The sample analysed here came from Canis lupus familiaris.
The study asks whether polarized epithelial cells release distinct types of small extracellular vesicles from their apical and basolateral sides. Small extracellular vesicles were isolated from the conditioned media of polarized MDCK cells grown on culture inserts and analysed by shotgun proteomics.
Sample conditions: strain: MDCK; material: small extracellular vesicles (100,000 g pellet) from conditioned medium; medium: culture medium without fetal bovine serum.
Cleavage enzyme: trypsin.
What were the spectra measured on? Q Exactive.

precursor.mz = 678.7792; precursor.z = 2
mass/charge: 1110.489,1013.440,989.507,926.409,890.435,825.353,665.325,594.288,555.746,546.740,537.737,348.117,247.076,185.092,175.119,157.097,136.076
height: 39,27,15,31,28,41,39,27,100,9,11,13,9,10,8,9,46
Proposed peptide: MDPSTC[Carbamidomethyl]ASTGSSR (99%)
Modifications: carbamidomethylation on C6 | Elemental formula: C50H85N17O23S2 | Theoretical neutral mass: 1355.5446 Da | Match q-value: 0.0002 | Species: Canis lupus | Precursor neutral mass: 1355.544 Da | Stretches of unproven order: M1-D2, S8-S12
Marked peaks:
* 157.097 = int(PS-CO)
* 175.119 = y(1)
* 185.092 = int(PS)
* 247.076 = b(2)
* 546.740 = y(11)-H2O²⁺
* 555.746 = y(11)²⁺
* 594.288 = y(6)
* 665.325 = y(7)
* 825.353 = y(8)
* 926.409 = y(9)
* 1013.440 = y(10)
* 1110.489 = y(11)